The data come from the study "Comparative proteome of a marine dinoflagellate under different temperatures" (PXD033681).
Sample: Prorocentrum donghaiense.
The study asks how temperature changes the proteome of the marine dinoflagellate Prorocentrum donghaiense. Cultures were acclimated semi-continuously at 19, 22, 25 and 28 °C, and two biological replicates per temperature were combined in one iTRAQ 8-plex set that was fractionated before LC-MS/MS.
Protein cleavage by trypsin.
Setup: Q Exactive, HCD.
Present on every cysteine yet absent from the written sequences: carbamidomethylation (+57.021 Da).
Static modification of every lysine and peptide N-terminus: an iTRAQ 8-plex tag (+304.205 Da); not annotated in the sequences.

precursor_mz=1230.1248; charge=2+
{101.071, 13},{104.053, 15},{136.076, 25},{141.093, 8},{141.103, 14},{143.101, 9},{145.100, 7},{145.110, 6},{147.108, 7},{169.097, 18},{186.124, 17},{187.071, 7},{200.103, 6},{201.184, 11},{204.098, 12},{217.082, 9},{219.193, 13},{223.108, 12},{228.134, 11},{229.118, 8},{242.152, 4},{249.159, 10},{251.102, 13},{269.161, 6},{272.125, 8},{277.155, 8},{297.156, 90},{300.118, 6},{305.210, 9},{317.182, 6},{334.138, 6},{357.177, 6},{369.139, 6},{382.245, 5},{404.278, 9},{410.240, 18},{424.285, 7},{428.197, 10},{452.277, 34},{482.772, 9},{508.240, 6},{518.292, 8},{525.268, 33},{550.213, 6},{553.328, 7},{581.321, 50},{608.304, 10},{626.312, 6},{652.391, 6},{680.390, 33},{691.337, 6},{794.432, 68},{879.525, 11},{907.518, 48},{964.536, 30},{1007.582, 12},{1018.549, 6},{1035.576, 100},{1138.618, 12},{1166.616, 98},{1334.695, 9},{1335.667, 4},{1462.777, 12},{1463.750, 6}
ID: FEVNIGAMPAQIDTTSYLNA (prob. 0.99)
Modifications: only the fixed ones
Elemental formula: C102[13C]7H171N26[15N]O35S
Monoisotopic mass: 2458.2357 Da
Bonds covered: 12 of 19
Precursor neutral mass: 2458.235 Da
Identified fragments: 101.071 (imm Q), 104.053 (imm M), 136.076 (imm Y), 141.103 (internal PA-CO), 169.097 (internal PA), 187.071 (y2-NH3), 200.103 (internal AQ), 204.098 (y2), 217.082 (internal DT), 223.108 (internal SY-CO), 228.134 (internal NI), 229.118 (internal EV), 249.159 (internal YL-CO), 251.102 (internal SY), 277.155 (internal YL), 297.156 (internal PAQ), 305.210 (cleaved tag), 317.182 (y3), 357.177 (internal QID), 410.240 (internal PAQI), 424.285 (a1), 428.197 (internal MPAQ), 452.277 (b1), 525.268 (internal PAQID), 553.328 (a2), 581.321 (b2), 626.312 (internal PAQIDT), 652.391 (a3), 680.390 (b3), 794.432 (b4), 879.525 (a5), 907.518 (b5), 964.536 (b6), 1007.582 (a7), 1018.549 (b7-NH3), 1035.576 (b7), 1138.618 (a8), 1166.616 (b8), 1334.695 (b10), 1462.777 (b11)